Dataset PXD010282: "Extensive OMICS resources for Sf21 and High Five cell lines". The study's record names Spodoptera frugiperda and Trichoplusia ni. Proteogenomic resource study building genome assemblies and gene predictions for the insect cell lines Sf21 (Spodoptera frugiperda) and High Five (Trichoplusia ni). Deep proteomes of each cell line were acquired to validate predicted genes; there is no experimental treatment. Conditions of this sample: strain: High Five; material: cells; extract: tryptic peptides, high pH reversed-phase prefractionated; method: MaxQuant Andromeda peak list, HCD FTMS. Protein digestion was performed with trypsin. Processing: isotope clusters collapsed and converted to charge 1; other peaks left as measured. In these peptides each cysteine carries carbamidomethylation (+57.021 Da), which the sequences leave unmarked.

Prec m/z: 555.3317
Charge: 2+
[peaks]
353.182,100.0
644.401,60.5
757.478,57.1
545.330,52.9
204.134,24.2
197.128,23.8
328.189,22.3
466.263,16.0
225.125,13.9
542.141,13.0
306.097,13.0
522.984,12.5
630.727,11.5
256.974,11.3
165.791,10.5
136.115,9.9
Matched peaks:
197.128 → a2
204.134 → y2
225.125 → b2
328.189 → int. LVD
353.182 → b3
466.263 → b4
545.330 → y5
644.401 → y6
757.478 → y7
Rank 1: [Gln->pyro-Glu]-QIQLVDIIGK
Conf.: almost certain, 99%
Precursor mass error: -0.3 ppm
Explained intensity: 82%
Bond coverage: 5 of 9
Neutral mass: 1108.649 Da
Order taken from the database: Q1-I2, D6-I8, G9-K10